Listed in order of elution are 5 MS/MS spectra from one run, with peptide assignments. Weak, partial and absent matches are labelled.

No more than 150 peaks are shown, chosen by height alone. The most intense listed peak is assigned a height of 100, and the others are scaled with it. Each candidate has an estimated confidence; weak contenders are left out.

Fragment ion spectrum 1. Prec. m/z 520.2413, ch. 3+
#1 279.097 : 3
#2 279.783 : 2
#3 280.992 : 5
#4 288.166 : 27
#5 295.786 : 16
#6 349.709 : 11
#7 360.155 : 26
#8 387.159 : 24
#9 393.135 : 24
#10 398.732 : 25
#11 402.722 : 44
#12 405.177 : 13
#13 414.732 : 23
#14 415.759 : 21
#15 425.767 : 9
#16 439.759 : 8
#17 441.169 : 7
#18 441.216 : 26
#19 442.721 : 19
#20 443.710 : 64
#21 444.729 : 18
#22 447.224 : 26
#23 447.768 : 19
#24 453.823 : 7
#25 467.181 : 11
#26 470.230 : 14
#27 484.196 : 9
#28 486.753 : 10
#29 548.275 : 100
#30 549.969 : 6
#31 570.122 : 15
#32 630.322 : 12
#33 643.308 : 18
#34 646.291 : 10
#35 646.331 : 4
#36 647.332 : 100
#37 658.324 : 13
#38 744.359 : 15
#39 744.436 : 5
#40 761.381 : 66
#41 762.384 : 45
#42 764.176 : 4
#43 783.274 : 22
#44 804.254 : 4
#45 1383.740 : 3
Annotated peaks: none
First choice: no reliable match

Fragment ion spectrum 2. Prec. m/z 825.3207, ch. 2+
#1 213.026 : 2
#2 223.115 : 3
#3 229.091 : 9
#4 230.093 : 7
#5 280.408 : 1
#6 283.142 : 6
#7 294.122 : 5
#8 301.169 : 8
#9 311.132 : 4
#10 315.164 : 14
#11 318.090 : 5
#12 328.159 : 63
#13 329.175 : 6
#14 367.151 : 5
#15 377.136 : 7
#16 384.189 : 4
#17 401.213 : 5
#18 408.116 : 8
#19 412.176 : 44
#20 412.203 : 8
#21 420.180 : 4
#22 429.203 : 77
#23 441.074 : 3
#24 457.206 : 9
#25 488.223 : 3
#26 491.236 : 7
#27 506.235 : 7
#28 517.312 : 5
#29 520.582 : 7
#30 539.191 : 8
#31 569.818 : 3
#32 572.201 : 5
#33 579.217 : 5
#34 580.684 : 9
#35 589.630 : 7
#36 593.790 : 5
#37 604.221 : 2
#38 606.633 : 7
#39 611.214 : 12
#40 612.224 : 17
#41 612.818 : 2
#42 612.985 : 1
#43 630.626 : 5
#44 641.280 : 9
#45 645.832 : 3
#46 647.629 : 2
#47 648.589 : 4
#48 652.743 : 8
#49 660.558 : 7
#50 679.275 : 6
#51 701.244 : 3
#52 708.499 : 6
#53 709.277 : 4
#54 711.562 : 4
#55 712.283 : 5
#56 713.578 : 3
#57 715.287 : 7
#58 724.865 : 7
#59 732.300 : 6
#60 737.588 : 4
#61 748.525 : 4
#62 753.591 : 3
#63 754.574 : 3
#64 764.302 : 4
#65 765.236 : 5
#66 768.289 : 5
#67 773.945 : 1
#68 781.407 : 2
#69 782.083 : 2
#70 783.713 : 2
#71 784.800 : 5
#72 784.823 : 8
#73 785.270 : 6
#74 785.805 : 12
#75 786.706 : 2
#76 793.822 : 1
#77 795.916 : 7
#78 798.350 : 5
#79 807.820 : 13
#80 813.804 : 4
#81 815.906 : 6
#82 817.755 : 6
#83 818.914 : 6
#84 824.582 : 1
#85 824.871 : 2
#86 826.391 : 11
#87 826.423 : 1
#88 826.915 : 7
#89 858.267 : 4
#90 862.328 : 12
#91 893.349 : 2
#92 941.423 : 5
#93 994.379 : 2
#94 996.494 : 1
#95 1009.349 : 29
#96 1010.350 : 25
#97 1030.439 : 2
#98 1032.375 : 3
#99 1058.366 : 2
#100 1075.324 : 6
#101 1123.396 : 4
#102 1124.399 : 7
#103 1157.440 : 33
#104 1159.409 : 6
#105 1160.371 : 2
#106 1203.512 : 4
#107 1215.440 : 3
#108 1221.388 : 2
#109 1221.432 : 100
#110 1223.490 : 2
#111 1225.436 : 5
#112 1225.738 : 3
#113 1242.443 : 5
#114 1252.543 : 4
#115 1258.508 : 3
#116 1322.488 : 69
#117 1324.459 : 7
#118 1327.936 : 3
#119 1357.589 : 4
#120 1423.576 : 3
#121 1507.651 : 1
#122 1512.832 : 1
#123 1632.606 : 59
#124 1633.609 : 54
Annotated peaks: none
First choice: no reliable match

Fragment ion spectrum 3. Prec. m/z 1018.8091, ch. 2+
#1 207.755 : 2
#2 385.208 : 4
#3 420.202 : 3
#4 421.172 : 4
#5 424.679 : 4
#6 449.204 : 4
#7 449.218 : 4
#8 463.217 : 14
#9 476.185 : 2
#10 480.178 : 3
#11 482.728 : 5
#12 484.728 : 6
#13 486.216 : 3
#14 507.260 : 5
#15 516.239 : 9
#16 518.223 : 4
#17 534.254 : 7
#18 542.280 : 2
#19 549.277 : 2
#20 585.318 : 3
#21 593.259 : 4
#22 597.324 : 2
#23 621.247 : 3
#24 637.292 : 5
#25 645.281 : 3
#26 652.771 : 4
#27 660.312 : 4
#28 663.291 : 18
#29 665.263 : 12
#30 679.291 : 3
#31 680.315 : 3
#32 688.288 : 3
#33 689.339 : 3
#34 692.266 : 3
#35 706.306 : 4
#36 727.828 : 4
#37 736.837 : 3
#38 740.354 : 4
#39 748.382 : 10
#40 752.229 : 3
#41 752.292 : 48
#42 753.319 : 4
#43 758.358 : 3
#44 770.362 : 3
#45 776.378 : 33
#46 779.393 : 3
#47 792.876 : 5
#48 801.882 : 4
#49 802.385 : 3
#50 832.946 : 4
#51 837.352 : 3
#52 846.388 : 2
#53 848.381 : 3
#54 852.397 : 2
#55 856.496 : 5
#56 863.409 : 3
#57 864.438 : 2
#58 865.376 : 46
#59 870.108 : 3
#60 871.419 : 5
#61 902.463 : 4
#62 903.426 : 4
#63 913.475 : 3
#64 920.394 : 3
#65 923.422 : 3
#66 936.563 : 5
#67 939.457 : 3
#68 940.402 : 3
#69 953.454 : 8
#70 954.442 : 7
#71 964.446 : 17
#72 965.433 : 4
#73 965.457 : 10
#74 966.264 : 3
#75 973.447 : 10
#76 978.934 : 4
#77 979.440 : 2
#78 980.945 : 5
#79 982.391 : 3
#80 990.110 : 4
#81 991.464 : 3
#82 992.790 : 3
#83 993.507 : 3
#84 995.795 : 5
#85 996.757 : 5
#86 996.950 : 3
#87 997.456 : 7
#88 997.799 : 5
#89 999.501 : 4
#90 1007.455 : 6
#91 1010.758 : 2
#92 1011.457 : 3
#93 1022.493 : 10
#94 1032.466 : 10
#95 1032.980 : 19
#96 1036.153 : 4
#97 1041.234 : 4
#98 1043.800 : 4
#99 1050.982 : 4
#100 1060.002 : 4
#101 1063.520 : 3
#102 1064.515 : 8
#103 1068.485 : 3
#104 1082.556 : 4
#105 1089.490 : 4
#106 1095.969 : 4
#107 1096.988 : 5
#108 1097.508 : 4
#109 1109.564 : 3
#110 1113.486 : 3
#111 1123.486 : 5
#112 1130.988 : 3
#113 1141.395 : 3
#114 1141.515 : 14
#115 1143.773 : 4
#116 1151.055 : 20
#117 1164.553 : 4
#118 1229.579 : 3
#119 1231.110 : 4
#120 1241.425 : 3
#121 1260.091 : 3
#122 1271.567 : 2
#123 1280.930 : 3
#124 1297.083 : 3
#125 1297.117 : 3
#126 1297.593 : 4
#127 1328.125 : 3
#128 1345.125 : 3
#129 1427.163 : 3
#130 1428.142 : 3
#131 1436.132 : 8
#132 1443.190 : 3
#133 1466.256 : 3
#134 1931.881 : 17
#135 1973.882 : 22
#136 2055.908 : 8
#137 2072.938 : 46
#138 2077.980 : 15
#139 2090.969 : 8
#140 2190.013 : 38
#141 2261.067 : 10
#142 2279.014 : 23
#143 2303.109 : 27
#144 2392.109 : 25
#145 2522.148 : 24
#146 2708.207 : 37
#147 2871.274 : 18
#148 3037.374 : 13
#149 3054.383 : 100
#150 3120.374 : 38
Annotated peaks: none
First choice: no reliable match
A peptide near this m/z would explain some peaks: ALYDAELSQMQTHISDTSVVLSM[+15.9949]DNNR/3 at m/z 1018.80, with b4 463.217 | b5 534.254 | y5 665.263 | b7 776.378 | b8 863.409 | y8 964.446 | y9 1063.520 | b19 2090.969 | b21 2303.109 | y21 2392.109

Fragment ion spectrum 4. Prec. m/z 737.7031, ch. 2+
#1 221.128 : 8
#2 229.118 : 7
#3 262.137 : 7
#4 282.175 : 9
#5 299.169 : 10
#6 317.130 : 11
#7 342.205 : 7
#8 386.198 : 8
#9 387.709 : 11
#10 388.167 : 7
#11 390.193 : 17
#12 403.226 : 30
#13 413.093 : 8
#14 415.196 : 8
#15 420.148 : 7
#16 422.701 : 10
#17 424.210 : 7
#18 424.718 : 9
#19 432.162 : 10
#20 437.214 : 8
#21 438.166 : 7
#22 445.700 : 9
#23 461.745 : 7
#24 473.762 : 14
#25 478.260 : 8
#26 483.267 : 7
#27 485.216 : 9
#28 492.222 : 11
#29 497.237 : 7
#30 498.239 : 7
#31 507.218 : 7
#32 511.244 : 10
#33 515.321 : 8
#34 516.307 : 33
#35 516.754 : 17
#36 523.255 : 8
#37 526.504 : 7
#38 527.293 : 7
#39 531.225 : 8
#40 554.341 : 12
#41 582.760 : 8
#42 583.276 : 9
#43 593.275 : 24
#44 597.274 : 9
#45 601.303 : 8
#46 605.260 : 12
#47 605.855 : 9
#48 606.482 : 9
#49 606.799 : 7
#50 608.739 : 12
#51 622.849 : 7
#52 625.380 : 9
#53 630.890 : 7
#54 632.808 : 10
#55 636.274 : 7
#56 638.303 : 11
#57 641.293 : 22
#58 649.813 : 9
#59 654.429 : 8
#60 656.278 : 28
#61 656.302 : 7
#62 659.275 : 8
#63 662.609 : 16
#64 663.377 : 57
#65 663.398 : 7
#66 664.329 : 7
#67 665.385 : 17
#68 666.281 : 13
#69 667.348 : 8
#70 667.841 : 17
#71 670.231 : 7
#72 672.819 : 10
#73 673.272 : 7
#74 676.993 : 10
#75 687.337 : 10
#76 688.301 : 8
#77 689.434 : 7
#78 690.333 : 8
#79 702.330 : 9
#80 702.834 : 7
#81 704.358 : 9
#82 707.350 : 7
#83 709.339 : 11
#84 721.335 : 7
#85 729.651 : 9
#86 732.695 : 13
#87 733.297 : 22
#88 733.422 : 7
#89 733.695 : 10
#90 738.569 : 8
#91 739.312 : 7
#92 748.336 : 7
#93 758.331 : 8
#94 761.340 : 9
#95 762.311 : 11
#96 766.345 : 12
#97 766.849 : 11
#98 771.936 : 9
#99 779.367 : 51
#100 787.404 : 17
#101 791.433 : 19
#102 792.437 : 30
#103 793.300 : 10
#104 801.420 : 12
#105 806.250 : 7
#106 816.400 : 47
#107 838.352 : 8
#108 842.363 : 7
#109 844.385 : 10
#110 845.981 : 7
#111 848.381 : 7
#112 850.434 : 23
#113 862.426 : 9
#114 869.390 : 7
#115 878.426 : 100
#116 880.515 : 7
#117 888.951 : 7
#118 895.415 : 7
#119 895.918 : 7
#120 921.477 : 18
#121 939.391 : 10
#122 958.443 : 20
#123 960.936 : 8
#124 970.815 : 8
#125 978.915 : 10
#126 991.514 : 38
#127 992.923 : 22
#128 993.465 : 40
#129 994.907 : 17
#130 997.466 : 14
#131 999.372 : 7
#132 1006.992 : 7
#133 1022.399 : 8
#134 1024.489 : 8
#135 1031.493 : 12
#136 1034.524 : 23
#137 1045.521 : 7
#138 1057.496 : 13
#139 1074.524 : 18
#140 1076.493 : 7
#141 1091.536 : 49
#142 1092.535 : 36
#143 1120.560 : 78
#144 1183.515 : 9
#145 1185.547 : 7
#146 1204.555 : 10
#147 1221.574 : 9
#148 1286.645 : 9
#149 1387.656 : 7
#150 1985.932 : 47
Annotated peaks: none
First choice: none found

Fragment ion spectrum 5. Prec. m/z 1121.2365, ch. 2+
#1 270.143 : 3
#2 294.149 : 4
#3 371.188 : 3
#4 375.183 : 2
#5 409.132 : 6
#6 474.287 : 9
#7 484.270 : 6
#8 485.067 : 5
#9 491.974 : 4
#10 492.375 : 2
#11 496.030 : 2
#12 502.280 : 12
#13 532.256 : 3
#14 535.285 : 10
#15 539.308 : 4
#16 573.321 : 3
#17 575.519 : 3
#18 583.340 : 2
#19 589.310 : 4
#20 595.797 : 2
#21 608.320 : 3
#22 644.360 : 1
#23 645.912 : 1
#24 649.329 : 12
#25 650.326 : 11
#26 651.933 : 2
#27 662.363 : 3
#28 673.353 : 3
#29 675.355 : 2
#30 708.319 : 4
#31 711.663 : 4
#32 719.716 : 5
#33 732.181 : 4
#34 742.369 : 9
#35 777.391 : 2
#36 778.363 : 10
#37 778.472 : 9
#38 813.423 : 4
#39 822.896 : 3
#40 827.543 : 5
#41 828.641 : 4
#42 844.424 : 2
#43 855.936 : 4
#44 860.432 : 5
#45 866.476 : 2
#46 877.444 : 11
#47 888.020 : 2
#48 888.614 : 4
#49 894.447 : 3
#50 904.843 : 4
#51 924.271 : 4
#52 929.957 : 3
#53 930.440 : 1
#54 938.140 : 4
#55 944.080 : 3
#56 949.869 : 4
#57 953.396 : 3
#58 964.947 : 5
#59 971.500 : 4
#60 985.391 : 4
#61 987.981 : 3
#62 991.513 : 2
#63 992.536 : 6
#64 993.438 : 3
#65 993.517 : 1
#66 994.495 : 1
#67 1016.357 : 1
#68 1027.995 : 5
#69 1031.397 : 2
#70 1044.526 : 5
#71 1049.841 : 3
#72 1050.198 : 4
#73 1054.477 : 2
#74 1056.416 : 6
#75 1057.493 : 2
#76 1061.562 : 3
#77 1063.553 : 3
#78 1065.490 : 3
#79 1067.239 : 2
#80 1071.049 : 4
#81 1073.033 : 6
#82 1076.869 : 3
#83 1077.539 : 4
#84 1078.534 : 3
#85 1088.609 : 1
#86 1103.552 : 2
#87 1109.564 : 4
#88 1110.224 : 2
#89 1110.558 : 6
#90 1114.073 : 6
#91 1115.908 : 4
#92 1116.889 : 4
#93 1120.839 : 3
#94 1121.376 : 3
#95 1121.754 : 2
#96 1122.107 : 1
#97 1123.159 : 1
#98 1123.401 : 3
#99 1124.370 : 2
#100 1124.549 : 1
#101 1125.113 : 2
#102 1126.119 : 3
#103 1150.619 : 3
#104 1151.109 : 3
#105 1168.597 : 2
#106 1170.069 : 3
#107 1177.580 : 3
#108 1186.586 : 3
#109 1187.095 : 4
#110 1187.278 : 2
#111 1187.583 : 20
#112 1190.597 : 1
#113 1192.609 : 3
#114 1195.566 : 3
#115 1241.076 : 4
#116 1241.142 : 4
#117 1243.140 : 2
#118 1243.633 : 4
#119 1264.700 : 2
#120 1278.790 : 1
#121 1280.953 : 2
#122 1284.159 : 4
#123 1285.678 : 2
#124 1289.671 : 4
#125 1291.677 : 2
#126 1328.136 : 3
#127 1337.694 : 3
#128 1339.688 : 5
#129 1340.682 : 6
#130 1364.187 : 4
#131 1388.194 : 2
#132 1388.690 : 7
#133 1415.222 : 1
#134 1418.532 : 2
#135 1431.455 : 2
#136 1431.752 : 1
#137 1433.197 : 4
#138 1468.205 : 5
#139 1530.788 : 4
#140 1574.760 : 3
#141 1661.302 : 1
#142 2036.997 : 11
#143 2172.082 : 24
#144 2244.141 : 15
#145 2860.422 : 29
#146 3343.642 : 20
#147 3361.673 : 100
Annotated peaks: none
First choice: no peptide assigned

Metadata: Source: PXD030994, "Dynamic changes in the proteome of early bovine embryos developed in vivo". Sample source (organism): Bos taurus. Enzymatic digestion was performed using trypsin. The measurements were made on timsTOF Pro.